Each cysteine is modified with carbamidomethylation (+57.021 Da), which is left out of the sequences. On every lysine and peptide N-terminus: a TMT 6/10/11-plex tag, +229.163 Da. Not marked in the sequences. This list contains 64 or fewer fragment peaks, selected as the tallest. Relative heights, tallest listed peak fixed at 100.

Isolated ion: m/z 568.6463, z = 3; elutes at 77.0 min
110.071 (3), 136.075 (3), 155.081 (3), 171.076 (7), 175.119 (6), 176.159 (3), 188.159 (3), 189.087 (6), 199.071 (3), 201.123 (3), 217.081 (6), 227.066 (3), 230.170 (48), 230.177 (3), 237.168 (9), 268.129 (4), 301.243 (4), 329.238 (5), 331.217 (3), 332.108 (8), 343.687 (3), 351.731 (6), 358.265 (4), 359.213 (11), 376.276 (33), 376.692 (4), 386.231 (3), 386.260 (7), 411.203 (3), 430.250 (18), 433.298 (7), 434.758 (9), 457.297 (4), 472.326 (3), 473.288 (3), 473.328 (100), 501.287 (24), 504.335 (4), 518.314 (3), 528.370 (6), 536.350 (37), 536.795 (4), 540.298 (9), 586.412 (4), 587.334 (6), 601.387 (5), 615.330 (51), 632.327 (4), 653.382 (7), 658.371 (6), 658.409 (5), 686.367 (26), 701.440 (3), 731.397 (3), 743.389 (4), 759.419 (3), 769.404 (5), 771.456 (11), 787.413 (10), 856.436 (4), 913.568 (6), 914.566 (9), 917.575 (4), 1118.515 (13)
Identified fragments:
internal TS-H2O	171.076
internal TS	189.087
internal SE-H2O	199.071
internal SE	217.081
cleaved tag	230.170
y(2)++	237.168
a(1)	331.217
internal SED	332.108
y(1)-H2O	358.265
b(1)	359.213
y(1)	376.276
b(2)	430.250
a(3)	473.288
y(2)	473.328
b(3)	501.287
y(8)-NH3++	536.795
y(3)	586.412
a(4)	587.334
b(4)	615.330
a(5)	658.371
b(5)	686.367
y(4)	701.440
a(6)	759.419
b(6)-H2O	769.404
b(6)	787.413
b(7)-H2O	856.436
b(9)	1118.515
Match: EAANATSEDIPK
Confidence: 0.99
Modifications: only the fixed ones
Chemical formula: C67[13C]8H124N16[15N]2O26
Matched intensity: 67%
Neutral mass: 1702.917 Da
Residues the ladder does not order: S7-E8

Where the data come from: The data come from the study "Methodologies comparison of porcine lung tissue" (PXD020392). Organism of origin: Sus scrofa domesticus. The sample: material: lung tissue; tmt mix: control and hydrogen sulfide inhalation lung samples; fraction: fraction 4. Protein cleavage by trypsin. Which instrument and fragmentation? Orbitrap Fusion Lumos and HCD.